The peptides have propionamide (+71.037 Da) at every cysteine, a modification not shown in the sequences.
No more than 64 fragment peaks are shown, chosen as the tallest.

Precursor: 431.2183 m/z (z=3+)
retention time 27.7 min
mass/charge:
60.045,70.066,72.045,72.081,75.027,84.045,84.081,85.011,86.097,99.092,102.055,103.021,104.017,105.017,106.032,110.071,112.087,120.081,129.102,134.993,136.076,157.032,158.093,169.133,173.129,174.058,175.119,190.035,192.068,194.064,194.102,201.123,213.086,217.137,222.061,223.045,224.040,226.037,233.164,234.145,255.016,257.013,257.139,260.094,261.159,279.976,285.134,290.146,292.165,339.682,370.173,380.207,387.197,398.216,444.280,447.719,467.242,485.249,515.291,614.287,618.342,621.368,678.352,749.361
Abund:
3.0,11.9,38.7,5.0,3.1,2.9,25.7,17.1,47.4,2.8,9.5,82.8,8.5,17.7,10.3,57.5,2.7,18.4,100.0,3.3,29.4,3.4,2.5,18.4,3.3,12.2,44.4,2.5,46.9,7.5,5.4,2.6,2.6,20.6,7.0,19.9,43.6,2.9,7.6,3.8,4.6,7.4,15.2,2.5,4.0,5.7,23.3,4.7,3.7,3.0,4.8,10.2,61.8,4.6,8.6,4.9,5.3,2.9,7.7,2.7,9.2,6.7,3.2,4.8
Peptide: no reliable match

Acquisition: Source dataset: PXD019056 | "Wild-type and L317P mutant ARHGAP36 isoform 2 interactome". The sample derives from Mus musculus. Sample details: strain: NIH-3T3; material: fibroblast cells; treatment: retroviral transduction of ARHGAP36-LAP; time: 24 hours after transduction; medium: DMEM with 10% calf serum; extract: LAP tandem affinity purification (anti-GFP and S-protein beads), on-bead digest. Protein cleavage by trypsin.